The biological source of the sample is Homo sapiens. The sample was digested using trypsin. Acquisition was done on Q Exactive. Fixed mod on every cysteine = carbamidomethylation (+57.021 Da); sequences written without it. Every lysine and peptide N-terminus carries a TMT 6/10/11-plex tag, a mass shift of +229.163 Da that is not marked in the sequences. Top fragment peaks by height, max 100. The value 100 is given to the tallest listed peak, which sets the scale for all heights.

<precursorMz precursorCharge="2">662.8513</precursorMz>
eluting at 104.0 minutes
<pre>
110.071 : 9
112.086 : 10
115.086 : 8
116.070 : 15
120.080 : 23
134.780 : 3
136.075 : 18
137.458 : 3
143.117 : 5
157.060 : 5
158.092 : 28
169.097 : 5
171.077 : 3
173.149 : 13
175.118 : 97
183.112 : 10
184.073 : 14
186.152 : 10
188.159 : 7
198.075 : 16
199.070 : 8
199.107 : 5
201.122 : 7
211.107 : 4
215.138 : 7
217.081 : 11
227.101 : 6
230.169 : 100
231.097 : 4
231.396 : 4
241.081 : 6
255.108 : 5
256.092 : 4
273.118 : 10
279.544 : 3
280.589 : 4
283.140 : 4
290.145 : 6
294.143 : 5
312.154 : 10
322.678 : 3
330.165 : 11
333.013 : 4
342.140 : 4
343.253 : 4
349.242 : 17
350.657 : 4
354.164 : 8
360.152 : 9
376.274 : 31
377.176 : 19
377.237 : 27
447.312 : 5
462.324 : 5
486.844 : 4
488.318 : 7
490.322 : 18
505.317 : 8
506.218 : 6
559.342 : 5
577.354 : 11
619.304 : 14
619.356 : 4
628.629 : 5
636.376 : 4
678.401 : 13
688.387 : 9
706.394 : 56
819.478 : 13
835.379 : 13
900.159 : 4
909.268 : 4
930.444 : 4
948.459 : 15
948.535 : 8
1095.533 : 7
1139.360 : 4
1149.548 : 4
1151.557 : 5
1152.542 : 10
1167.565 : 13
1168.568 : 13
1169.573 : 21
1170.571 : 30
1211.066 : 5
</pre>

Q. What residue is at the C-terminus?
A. Arginine (R).

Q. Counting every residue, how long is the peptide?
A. The peptide is 9 residues long.

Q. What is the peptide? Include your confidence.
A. {"FLSQ[+0.9840]IESDR": "99%"}

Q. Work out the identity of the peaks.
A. 112.086 immonium R-NH3, 120.080 immonium F, 158.092 y1-NH3, 175.118 y1, 183.112 int(LS-H2O), 199.070 int(SQ[+0.9840]-H2O), 201.122 int(LS), 217.081 int(SQ[+0.9840]), 230.169 cleaved tag, 273.118 y2-NH3, 290.145 y2, 312.154 int(LSQ[+0.9840]-H2O), 330.165 int(LSQ[+0.9840]), 349.242 a1, 360.152 y3-NH3, 377.176 y3, 377.237 b1, 462.324 a2, 490.322 b2, 506.218 y4, 559.342 b3-H2O, 577.354 b3, 619.304 y5, 678.401 a4, 688.387 b4-H2O, 706.394 b4, 819.478 b5, 835.379 y7, 930.444 y8-H2O, 948.459 y8